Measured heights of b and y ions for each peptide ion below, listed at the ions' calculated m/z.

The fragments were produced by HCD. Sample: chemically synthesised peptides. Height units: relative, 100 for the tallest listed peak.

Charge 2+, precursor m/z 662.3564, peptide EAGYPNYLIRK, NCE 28
(147.113,2) "y1"
(201.087,4) "b2"
(258.108,18) "b3"
(303.214,6) "y2"
(416.298,3) "y3"
(421.172,5) "b4"
(452.274,34) "y7 2+"
(529.382,5) "y4"
(533.806,6) "y8 2+"
(562.317,10) "y9 2+"
(597.835,6) "y10 2+"
(692.445,5) "y5"
(806.488,6) "y6"
(903.541,100) "y7"
(1066.604,2) "y8"
(1123.626,9) "y9"
(1177.600,1) "b10"

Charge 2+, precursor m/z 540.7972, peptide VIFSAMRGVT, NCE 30
(120.066,6) "y1"
(213.160,39) "b2"
(360.228,3) "b3"
(361.187,4) "y7 2+"
(432.257,2) "y4"
(434.721,5) "y8 2+"
(563.297,9) "y5"
(634.334,15) "y6"
(721.366,36) "y7"
(862.460,3) "b8"
(868.435,100) "y8"
(961.529,3) "b9"
(981.519,4) "y9"

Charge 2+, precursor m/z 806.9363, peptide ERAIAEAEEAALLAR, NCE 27
(175.119,23) "y1"
(246.156,3) "y2"
(286.151,12) "b2"
(357.188,4) "b3"
(359.240,3) "y3"
(470.272,3) "b4"
(472.324,3) "y4"
(500.241,5) "b9 2+"
(535.759,12) "b10 2+"
(541.309,3) "b5"
(543.361,2) "y5"
(571.278,13) "b11 2+"
(614.398,17) "y6"
(627.820,3) "b12 2+"
(670.352,13) "b6"
(684.362,2) "b13 2+"
(741.389,3) "b7"
(742.415,100) "y14 2+"
(743.441,13) "y7"
(870.432,9) "b8"
(943.521,21) "y9"
(999.474,11) "b9"
(1070.511,3) "b10"
(1072.563,9) "y10"
(1141.548,9) "b11"
(1143.600,17) "y11"
(1254.632,7) "b12"
(1256.684,7) "y12"
(1327.722,14) "y13"
(1367.717,3) "b13"
(1438.754,10) "b14"

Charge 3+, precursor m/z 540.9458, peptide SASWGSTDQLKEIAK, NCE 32
(147.113,18) "y1"
(159.076,33) "b2"
(218.150,15) "y2"
(331.234,5) "y3"
(415.261,2) "y7 2+"
(460.277,6) "y4"
(472.774,3) "y8 2+"
(523.298,5) "y9 2+"
(566.814,16) "y10 2+"
(588.372,7) "y5"
(595.325,100) "y11 2+"
(688.364,30) "y12 2+"
(701.456,5) "y6"
(731.880,27) "y13 2+"
(767.399,2) "y14 2+"
(829.514,4) "y7"
(944.541,5) "y8"
(1132.621,3) "y10"
(1189.642,12) "y11"

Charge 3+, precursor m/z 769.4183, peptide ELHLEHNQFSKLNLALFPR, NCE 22
(272.172,43) "y2"
(380.193,71) "b3"
(419.240,43) "y3"
(493.277,29) "b4"
(532.324,29) "y4"
(603.361,71) "y5"
(622.320,14) "b5"
(682.341,71) "b11 2+"
(716.445,29) "y6"
(738.883,71) "b12 2+"
(759.378,29) "b6"
(774.438,43) "y13 2+"
(795.905,57) "b13 2+"
(830.488,100) "y7"
(842.968,43) "y14 2+"
(852.447,57) "b14 2+"
(887.965,29) "b15 2+"
(907.489,86) "y15 2+"
(943.572,86) "y8"
(964.031,86) "y16 2+"

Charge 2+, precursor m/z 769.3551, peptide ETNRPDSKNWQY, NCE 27
(310.140,49) "y2"
(496.219,13) "y3"
(501.242,42) "b4"
(614.789,58) "b10 2+"
(678.818,100) "b11 2+"
(704.834,17) "y11 2+"
(713.321,94) "b6"
(800.353,25) "b7"
(825.389,28) "y6"
(928.448,68) "b8"
(1042.491,74) "b9"
(1228.571,56) "b10"

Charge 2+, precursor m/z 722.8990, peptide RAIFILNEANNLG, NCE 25
(189.123,7) "y2"
(303.166,4) "y3"
(341.230,8) "b3"
(417.209,4) "y4"
(479.279,7) "b8 2+"
(488.298,7) "b4"
(514.798,7) "b9 2+"
(571.819,9) "b10 2+"
(601.382,26) "b5"
(617.289,2) "y6"
(628.841,74) "b11 2+"
(685.383,100) "b12 2+"
(714.466,14) "b6"
(731.332,4) "y7"
(828.509,10) "b7"
(844.416,3) "y8"
(957.552,15) "b8"
(1028.589,19) "b9"
(1142.632,13) "b10"
(1256.675,19) "b11"

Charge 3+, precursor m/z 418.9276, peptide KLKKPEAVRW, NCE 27
(205.097,3) "y1"
(242.186,19) "b2"
(298.218,1) "b5 2+"
(361.198,3) "y2"
(362.739,3) "b6 2+"
(370.281,13) "b3"
(379.203,31) "y6 2+"
(398.258,3) "b7 2+"
(443.251,33) "y7 2+"
(460.267,9) "y3"
(498.376,6) "b4"
(507.298,48) "y8 2+"
(525.843,2) "b9 2+"
(531.304,29) "y4"
(563.840,100) "y9 2+"
(660.346,16) "y5"
(757.399,90) "y6"
(885.494,16) "y7"

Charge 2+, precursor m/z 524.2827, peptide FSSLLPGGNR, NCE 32
(175.119,10) "y1"
(235.108,8) "b2"
(250.632,6) "y5 2+"
(307.174,1) "y6 2+"
(322.140,5) "b3"
(346.183,1) "y3"
(403.205,3) "y4"
(407.233,5) "y8 2+"
(435.224,4) "b4"
(500.258,100) "y5"
(548.308,2) "b5"
(613.342,19) "y6"
(726.426,6) "y7"
(813.458,17) "y8"
(900.490,7) "y9"